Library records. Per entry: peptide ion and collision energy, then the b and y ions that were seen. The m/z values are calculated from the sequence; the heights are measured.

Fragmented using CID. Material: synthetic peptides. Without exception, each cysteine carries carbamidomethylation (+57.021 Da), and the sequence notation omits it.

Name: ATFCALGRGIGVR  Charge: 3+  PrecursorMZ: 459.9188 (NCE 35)
mz: 166.11, int: 4 <y3++>
mz: 173.09, int: 70 <b2>
mz: 175.12, int: 40 <y1>
mz: 251.16, int: 17 <y5++>
mz: 274.19, int: 11 <y2>
mz: 320.16, int: 6 <b3>
mz: 329.21, int: 43 <y6++>
mz: 331.21, int: 88 <y3>
mz: 357.72, int: 132 <y7++>
mz: 414.26, int: 98 <y8++>
mz: 439.22, int: 176 <b8++>
mz: 444.29, int: 60 <y4>
mz: 467.73, int: 8 <b9++>
mz: 480.19, int: 15 <b4>
mz: 501.31, int: 67 <y5>
mz: 524.27, int: 57 <b10++>
mz: 529.80, int: 223 <y10++>
mz: 551.23, int: 17 <b5>
mz: 602.32, int: 36 <b12++>
mz: 603.33, int: 1000 <y11++>
mz: 653.86, int: 40 <y12++>
mz: 657.42, int: 8 <y6>
mz: 664.31, int: 30 <b6>
mz: 714.44, int: 9 <y7>
mz: 721.33, int: 8 <b7>
mz: 827.52, int: 2 <y8>
mz: 877.43, int: 1 <b8>
mz: 898.56, int: 1 <y9>
mz: 934.46, int: 12 <b9>

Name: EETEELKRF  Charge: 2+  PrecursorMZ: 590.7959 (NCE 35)
mz: 166.09, int: 1 <y1>
mz: 259.09, int: 65 <b2>
mz: 282.19, int: 5 <y4++>
mz: 322.19, int: 316 <y2>
mz: 346.71, int: 36 <y5++>
mz: 360.14, int: 129 <b3>
mz: 411.23, int: 45 <y6++>
mz: 430.21, int: 4 <b7++>
mz: 450.28, int: 256 <y3>
mz: 461.75, int: 1000 <y7++>
mz: 489.18, int: 28 <b4>
mz: 508.26, int: 732 <b8++>
mz: 526.27, int: 408 <y8++>
mz: 563.37, int: 424 <y4>
mz: 618.23, int: 29 <b5>
mz: 692.41, int: 396 <y5>
mz: 731.31, int: 48 <b6>
mz: 821.45, int: 203 <y6>
mz: 859.40, int: 30 <b7>
mz: 922.50, int: 233 <y7>
mz: 1015.51, int: 27 <b8>
mz: 1051.54, int: 8 <y8>

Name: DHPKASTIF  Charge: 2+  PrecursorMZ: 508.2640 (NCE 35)
mz: 166.09, int: 96 <y1>
mz: 253.09, int: 747 <b2>
mz: 275.14, int: 9 <b5++>
mz: 279.17, int: 53 <y2>
mz: 318.66, int: 8 <b6++>
mz: 350.15, int: 19 <b3>
mz: 369.18, int: 12 <b7++>
mz: 380.22, int: 18 <y3>
mz: 382.22, int: 8 <y7++>
mz: 425.72, int: 458 <b8++>
mz: 450.75, int: 257 <y8++>
mz: 467.25, int: 14 <y4>
mz: 478.24, int: 22 <b4>
mz: 538.29, int: 5 <y5>
mz: 549.28, int: 24 <b5>
mz: 636.31, int: 25 <b6>
mz: 666.38, int: 18 <y6>
mz: 737.36, int: 56 <b7>
mz: 763.43, int: 1000 <y7>
mz: 850.44, int: 164 <b8>

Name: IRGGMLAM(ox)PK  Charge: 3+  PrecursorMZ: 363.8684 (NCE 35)
mz: 147.11, int: 5 <y1>
mz: 164.11, int: 1 <b3++>
mz: 192.62, int: 3 <b4++>
mz: 196.10, int: 1 <y3++>
mz: 231.62, int: 122 <y4++>
mz: 244.17, int: 422 <y2>
mz: 258.14, int: 128 <b5++>
mz: 270.19, int: 15 <b2>
mz: 288.16, int: 454 <y5++>
mz: 314.68, int: 427 <b6++>
mz: 350.20, int: 54 <b7++>
mz: 353.68, int: 25 <y6++>
mz: 382.20, int: 6 <y7++>
mz: 384.24, int: 29 <b4>
mz: 391.20, int: 126 <y3>
mz: 410.71, int: 9 <y8++>
mz: 423.72, int: 70 <b8++>
mz: 462.24, int: 1000 <y4>
mz: 472.25, int: 6 <b9++>
mz: 488.76, int: 16 <y9++>
mz: 515.28, int: 485 <b5>
mz: 575.32, int: 277 <y5>
mz: 628.36, int: 83 <b6>
mz: 699.40, int: 3 <b7>
mz: 706.36, int: 2 <y6>

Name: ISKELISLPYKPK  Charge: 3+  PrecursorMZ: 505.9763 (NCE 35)
mz: 147.11, int: 1 <y1>
mz: 165.11, int: 1 <b3++>
mz: 201.12, int: 25 <b2>
mz: 244.17, int: 18 <y2>
mz: 268.17, int: 1 <y4++>
mz: 286.18, int: 1 <b5++>
mz: 316.69, int: 523 <y5++>
mz: 329.22, int: 65 <b3>
mz: 342.72, int: 14 <b6++>
mz: 372.26, int: 43 <y3>
mz: 373.23, int: 70 <y6++>
mz: 386.23, int: 26 <b7++>
mz: 416.75, int: 55 <y7++>
mz: 442.78, int: 94 <b8++>
mz: 458.26, int: 15 <b4>
mz: 473.29, int: 14 <y8++>
mz: 491.30, int: 8 <b9++>
mz: 529.83, int: 12 <y9++>
mz: 535.32, int: 67 <y4>
mz: 571.34, int: 48 <b5>
mz: 594.36, int: 29 <y10++>
mz: 632.38, int: 1000 <y5>
mz: 636.88, int: 4 <b11++>
mz: 658.40, int: 143 <y11++>
mz: 684.43, int: 94 <b6>
mz: 685.41, int: 46 <b12++>
mz: 701.92, int: 177 <y12++>
mz: 745.46, int: 25 <y6>
mz: 771.46, int: 258 <b7>
mz: 832.49, int: 60 <y7>
mz: 884.55, int: 138 <b8>
mz: 945.58, int: 1 <y8>
mz: 981.60, int: 1 <b9>
mz: 1058.66, int: 1 <y9>
mz: 1144.66, int: 1 <b10>
mz: 1187.70, int: 1 <y10>
mz: 1272.76, int: 1 <b11>

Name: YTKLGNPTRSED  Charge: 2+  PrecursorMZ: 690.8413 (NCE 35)
mz: 265.12, int: 27 <b2>
mz: 339.18, int: 6 <b6++>
mz: 350.12, int: 17 <y3>
mz: 393.21, int: 67 <b3>
mz: 409.69, int: 9 <y7++>
mz: 438.20, int: 5 <y8++>
mz: 438.23, int: 5 <b8++>
mz: 506.22, int: 407 <y4>
mz: 506.30, int: 407 <b4>
mz: 516.29, int: 115 <b9++>
mz: 558.79, int: 628 <y10++>
mz: 559.80, int: 85 <b10++>
mz: 563.32, int: 95 <b5>
mz: 607.27, int: 101 <y5>
mz: 609.31, int: 258 <y11++>
mz: 624.32, int: 572 <b11++>
mz: 677.36, int: 215 <b6>
mz: 704.32, int: 562 <y6>
mz: 774.41, int: 10 <b7>
mz: 818.36, int: 279 <y7>
mz: 875.39, int: 1000 <y8>
mz: 875.46, int: 1000 <b8>
mz: 988.47, int: 688 <y9>
mz: 1031.56, int: 91 <b9>
mz: 1116.56, int: 69 <y10>
mz: 1118.60, int: 24 <b10>

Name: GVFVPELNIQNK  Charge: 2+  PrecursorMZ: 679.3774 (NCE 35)
mz: 261.16, int: 9 <y2>
mz: 304.17, int: 187 <b3>
mz: 389.21, int: 15 <y3>
mz: 403.23, int: 206 <b4>
mz: 429.74, int: 1 <y7++>
mz: 478.26, int: 107 <y8++>
mz: 500.29, int: 5 <b5>
mz: 502.30, int: 12 <y4>
mz: 527.80, int: 56 <y9++>
mz: 601.33, int: 73 <y10++>
mz: 616.34, int: 36 <y5>
mz: 629.33, int: 8 <b6>
mz: 650.87, int: 1 <y11++>
mz: 729.43, int: 15 <y6>
mz: 742.41, int: 26 <b7>
mz: 856.46, int: 10 <b8>
mz: 858.47, int: 11 <y7>
mz: 955.52, int: 1000 <y8>
mz: 969.54, int: 28 <b9>
mz: 1054.59, int: 46 <y9>
mz: 1097.60, int: 21 <b10>
mz: 1201.66, int: 10 <y10>
mz: 1211.64, int: 9 <b11>

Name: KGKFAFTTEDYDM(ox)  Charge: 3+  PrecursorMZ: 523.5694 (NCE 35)
mz: 166.05, int: 43 <y1>
mz: 186.12, int: 1 <b2>
mz: 231.15, int: 1 <b4++>
mz: 266.67, int: 2 <b5++>
mz: 281.08, int: 52 <y2>
mz: 314.22, int: 2 <b3>
mz: 340.20, int: 12 <b6++>
mz: 390.72, int: 8 <b7++>
mz: 441.25, int: 12 <b8++>
mz: 444.14, int: 13 <y3>
mz: 461.29, int: 3 <b4>
mz: 505.77, int: 97 <b9++>
mz: 532.32, int: 4 <b5>
mz: 559.17, int: 6 <y4>
mz: 563.28, int: 265 <b10++>
mz: 644.81, int: 326 <b11++>
mz: 679.39, int: 7 <b6>
mz: 688.21, int: 4 <y5>
mz: 692.29, int: 1 <y11++>
mz: 702.33, int: 1000 <b12++>
mz: 720.80, int: 4 <y12++>
mz: 780.44, int: 3 <b7>
mz: 789.26, int: 3 <y6>
mz: 881.49, int: 3 <b8>
mz: 890.31, int: 2 <y7>
mz: 1010.53, int: 1 <b9>
mz: 1037.38, int: 1 <y8>
mz: 1108.41, int: 1 <y9>
mz: 1125.56, int: 1 <b10>